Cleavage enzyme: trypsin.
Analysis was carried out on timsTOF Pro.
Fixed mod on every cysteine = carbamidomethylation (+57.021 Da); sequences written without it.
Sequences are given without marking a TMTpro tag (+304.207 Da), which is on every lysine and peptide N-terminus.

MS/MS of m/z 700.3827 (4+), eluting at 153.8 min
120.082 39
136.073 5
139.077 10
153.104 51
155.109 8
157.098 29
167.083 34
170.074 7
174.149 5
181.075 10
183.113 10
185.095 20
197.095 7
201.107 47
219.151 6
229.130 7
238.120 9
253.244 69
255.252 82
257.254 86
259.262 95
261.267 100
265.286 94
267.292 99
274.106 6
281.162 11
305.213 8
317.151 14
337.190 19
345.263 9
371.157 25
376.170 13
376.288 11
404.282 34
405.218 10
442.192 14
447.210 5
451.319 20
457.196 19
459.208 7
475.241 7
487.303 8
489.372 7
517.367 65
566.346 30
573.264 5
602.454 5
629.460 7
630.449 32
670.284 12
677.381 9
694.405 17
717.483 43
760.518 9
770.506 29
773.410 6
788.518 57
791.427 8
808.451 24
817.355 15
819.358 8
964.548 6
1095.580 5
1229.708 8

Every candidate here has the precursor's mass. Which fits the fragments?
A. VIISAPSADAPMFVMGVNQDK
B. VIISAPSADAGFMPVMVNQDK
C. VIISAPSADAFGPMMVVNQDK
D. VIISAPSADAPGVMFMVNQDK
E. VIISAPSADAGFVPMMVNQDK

Choice A (VIISAPSADAPMFVMGVNQDK). The matched b and y ions number 12 for A, 10 for B, 10 for C, 10 for D and 10 for E.

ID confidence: near certain
Ion assignments: imm F at 120.082, cleaved tag at 305.213, internal PSAD at 371.157, internal PMF at 376.170, a1 at 376.288, b1 at 404.282, internal PSADA at 442.192, y1 at 451.319, internal PMFV at 475.241, a2 at 489.372, b2 at 517.367, y2 at 566.346, a3 at 602.454, b3 at 630.449, y3-NH3 at 677.381, y3 at 694.405, b4 at 717.483, b5-H2O at 770.506, b5 at 788.518, y4-NH3 at 791.427, y4 at 808.451, y6 at 964.548, y7 at 1095.580, b10 at 1229.708